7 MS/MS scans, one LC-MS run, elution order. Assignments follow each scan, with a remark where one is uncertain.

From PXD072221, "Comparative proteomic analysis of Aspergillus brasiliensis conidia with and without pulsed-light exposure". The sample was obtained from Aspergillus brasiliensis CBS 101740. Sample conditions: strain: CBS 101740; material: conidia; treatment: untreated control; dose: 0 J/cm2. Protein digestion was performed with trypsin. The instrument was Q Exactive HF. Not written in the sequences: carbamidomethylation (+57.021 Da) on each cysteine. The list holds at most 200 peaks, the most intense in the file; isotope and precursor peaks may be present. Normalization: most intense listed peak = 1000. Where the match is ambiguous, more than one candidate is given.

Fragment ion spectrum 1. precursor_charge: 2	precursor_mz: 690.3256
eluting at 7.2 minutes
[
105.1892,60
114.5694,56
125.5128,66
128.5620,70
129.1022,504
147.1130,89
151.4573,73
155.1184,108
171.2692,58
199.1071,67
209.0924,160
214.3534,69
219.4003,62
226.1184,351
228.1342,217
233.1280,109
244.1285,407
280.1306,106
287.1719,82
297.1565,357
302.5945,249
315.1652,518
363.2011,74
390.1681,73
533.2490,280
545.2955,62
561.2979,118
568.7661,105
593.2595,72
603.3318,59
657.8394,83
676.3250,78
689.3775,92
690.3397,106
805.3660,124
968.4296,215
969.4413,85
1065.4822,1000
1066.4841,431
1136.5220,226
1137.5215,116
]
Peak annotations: 129.1022: y1-H2O, 147.1130: y1, 226.1184: b2-H2O, 244.1285: b2, 287.1719: a3, 297.1565: b3-H2O, 315.1652: b3, 390.1681: internal PYE, 533.2490: y9^2, 561.2979: y5, 568.7661: y10^2, 676.3250: y6, 805.3660: y7, 968.4296: y8, 969.4413: y8 isotope, 1065.4822: y9, 1066.4841: y9 isotope, 1136.5220: y10, 1137.5215: y10 isotope
Rank 1: DKAPYEDAQQSK
P(correct): 0.99
Calculated monoisotopic mass: 1378.6365 Da
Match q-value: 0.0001
Source protein: Fatty acid synthase subunit alpha (ASPBRDRAFT_205359, A0A1L9UUG5)
Protein positions: 1681-1692
Species: Aspergillus brasiliensis
Stretches of unproven order: D1-K2, A8-S11

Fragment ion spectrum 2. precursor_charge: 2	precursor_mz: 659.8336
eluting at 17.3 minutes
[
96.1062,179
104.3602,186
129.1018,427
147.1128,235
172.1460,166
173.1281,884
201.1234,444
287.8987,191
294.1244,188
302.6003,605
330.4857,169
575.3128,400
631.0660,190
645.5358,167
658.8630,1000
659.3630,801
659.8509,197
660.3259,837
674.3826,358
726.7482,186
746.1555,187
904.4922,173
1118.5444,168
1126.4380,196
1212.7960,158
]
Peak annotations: 129.1018: y1-H2O, 147.1128: y1, 173.1281: a2, 201.1234: b2, 575.3128: y6, 674.3826: y7, 1118.5444: y11
Rank 1: SLSDNQVAAQASK
P(correct): 0.90
Calculated monoisotopic mass: 1317.6525 Da
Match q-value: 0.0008
Source protein: Structural maintenance of chromosomes protein (ASPBRDRAFT_51932, A0A1L9UXG0)
Protein positions: 311-323
Species: Aspergillus brasiliensis
Stretches of unproven order: S1-L2, S3-Q6, A8-S12

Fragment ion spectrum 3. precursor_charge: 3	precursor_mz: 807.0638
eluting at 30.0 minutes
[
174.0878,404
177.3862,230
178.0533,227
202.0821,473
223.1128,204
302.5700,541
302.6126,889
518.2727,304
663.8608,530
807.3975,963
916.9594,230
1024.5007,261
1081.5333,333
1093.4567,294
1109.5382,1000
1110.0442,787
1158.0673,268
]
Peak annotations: 174.0878: a2, 202.0821: b2, 518.2727: y4, 663.8608: y11^2, 1093.4567: b11, 1109.5382: y20^2, 1110.0442: y20^2 isotope
Rank 1: NSGGGSQFSRDPLNLENKHSFK
P(correct): 0.60
Close rivals: other [0.40]

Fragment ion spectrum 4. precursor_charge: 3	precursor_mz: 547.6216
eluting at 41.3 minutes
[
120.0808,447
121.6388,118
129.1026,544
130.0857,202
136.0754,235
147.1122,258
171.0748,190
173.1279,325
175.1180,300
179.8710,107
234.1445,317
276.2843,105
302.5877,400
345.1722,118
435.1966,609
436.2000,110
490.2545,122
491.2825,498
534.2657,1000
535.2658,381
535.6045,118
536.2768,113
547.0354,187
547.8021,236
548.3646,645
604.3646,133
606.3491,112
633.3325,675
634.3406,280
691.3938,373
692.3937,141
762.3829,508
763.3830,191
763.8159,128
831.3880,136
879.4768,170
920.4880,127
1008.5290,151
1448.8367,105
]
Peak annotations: 129.1026: y1-H2O, 130.0857: y1-NH3, 136.0754: immonium Y, 147.1122: y1, 234.1445: y2, 435.1966: b3, 436.2000: b3 isotope, 491.2825: y5, 534.2657: b4, 535.2658: b4 isotope, 604.3646: y6, 633.3325: b5, 634.3406: b5 isotope, 691.3938: y7, 692.3937: y7 isotope, 762.3829: b6, 763.3830: b6 isotope, 831.3880: b7-H2O, 879.4768: y9, 1008.5290: y10
Rank 1: RYDVVESTSLGSLSK
P(correct): 0.99
Calculated monoisotopic mass: 1639.8417 Da
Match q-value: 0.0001
Source protein: NADH-ubiquinone oxidoreductase 78 kDa subunit, mitochondrial (ASPBRDRAFT_131030, A0A1L9UC52)
Protein positions: 657-671
Species: Aspergillus brasiliensis
Stretches of unproven order: R1-D3, S7-T8, G11-L13

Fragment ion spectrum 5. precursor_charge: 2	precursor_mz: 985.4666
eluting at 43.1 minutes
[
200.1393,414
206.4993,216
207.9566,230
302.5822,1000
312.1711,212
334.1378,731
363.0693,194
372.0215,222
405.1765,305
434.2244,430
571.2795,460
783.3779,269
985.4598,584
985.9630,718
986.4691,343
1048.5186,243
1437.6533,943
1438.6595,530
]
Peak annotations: 200.1393: y2-H2O, 334.1378: b3, 405.1765: b4, 434.2244: y4, 571.2795: y5, 783.3779: y14^2, 985.4598: parent^2, 985.9630: parent^2 isotope, 986.4691: parent^2 2nd isotope, 1437.6533: y13, 1438.6595: y13 isotope
Rank 1: DAFAKGDAFAYEIHSEAK
P(correct): 0.90
Calculated monoisotopic mass: 1968.9218 Da
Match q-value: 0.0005
Source protein: Uncharacterized protein (ASPBRDRAFT_119451, A0A1L9USW0)
Protein positions: 664-681
Species: Aspergillus brasiliensis
Stretches of unproven order: D1-F3, G6-I13, S15-K18

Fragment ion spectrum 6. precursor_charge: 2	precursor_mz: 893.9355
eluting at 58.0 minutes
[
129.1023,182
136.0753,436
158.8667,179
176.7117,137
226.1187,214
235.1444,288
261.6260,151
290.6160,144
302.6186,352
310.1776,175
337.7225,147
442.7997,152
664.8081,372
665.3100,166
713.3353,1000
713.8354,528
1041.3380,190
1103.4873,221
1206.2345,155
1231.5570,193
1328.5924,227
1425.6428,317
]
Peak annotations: 129.1023: y1-H2O, 136.0753: immonium Y, 226.1187: internal PGA, 235.1444: a2, 310.1776: y2, 664.8081: y11^2, 665.3100: y11^2 isotope, 713.3353: y12^2, 713.8354: y12^2 isotope, 1103.4873: y8, 1231.5570: y10, 1328.5924: y11, 1425.6428: y12
Rank 1: VYVPPGAPEQFEYYK
P(correct): 0.90
Calculated monoisotopic mass: 1785.8614 Da
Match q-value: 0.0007
Source protein: Trehalase (ASPBRDRAFT_120012, A0A1L9US54)
Protein positions: 203-217
Species: Aspergillus brasiliensis
Stretches of unproven order: V1-V3, G6-A7, P8-Y13, Y14-K15

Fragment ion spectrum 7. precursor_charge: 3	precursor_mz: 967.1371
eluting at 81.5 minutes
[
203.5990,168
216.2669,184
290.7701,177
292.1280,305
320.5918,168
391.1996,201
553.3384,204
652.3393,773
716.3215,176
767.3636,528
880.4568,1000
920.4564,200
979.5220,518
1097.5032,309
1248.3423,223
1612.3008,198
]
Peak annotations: 292.1280: b3, 391.1996: b4, 652.3393: y6, 767.3636: y7, 880.4568: y8, 979.5220: y9
Rank 1: GAYVYLASDASTYTTGADLVIDGGYTVR
P(correct): 0.60
Close rivals: other [0.40]